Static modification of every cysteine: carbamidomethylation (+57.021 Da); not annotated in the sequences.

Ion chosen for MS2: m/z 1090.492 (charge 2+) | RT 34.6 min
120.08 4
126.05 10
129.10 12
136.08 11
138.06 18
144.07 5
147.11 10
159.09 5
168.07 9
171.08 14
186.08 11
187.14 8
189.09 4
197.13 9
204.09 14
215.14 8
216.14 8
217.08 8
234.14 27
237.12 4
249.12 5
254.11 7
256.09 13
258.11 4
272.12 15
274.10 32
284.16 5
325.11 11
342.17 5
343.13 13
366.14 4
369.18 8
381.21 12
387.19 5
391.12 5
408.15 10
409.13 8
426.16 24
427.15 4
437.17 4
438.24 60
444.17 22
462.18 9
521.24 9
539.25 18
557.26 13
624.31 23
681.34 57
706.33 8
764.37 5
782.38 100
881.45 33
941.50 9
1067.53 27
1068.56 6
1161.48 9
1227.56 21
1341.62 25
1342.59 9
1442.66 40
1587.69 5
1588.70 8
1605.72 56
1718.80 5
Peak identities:
147.11	y1 +K
234.14	y2 +S
381.21	y3 +F
438.24	y4 +G
624.31	y5 +W
681.34	y6 +G
782.38	y7 +T
881.45	y8 +V
1067.53	y9 +W
1227.56	y10 +C
1442.66	y12 +TN
1605.72	y13 +Y
1718.80	y14 +I
274.10	b3 +GDT
462.18	b5 +ST
129.10	y1-H2O
216.14	y2-H2O
764.37	y7-H2O
1587.69	y13-H2O
1588.70	y13-NH3
256.09	b3-H2O
343.13	b4-H2O
444.17	b5-H2O
557.26	b6-H2O
171.08	int. TS-H2O
187.14	int. TI-CO
189.09	int. TS
197.13	int. TI-H2O
215.14	int. TI
217.08	int. DT
120.08	imm. F
136.08	imm. Y
159.09	imm. W
ID: GDTSTIYTNCWVTGWGFSK (99%)
Molecular formula: C98H138N24O31S; Matched intensity: 71%; Organism: Homo sapiens; Precursor neutral mass: 2178.969 Da; Order taken from the database: G1-T3, S4-T5, T8-N9

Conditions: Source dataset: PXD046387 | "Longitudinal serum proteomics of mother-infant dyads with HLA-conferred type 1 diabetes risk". The material is from Homo sapiens. Conditions of this sample: material: serum; clinical group: HLA-conferred type 1 diabetes risk. The protein sample was treated with trypsin for digestion. Instrument = Q Exactive HF; fragmentation = HCD.